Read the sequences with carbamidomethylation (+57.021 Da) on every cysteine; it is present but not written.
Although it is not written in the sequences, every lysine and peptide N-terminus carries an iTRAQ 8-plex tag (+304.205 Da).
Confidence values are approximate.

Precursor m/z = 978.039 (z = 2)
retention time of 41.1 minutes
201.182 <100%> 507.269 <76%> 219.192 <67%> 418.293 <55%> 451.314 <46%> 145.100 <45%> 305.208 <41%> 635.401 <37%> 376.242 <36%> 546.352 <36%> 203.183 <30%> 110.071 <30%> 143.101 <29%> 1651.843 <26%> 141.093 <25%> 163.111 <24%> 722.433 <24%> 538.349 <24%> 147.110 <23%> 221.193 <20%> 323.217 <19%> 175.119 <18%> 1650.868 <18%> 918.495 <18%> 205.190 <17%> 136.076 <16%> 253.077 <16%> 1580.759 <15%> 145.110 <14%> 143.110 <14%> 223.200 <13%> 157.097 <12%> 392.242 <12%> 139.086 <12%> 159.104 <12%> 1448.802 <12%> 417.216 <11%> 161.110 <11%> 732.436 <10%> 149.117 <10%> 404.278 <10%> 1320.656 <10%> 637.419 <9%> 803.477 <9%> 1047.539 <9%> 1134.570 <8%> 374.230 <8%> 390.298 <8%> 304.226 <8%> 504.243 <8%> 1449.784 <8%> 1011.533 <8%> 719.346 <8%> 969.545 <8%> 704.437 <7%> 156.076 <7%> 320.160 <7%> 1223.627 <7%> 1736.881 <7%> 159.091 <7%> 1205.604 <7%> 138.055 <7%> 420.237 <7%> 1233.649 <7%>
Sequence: LQWADESVSPSK
Assignment confidence: 99%
Molecular formula: C73[13C]14H139N21[15N]2O27; Theoretical neutral mass: 1954.0621 Da; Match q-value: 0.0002; Protein's organism: Penaeus vannamei; Neutral mass: 1954.063 Da; Order not shown by the fragments: none
Fragment annotation: 159.091 is imm(W) | 390.298 is a(1) | 418.293 is b(1) | 451.314 is y(1) | 538.349 is y(2) | 546.352 is b(2) | 635.401 is y(3) | 704.437 is a(3) | 722.433 is y(4) | 732.436 is b(3) | 803.477 is b(4) | 918.495 is b(5) | 1047.539 is b(6) | 1134.570 is b(7) | 1223.627 is y(9) | 1233.649 is b(8) | 1320.656 is b(9)

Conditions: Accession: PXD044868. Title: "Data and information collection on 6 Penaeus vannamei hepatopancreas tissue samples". The sample was taken from Penaeus vannamei. The sample: material: hepatopancreas; treatment: white spot syndrome virus infection; time: 12 h post infection. For digestion, trypsin was used. The instrument was Q Exactive HF.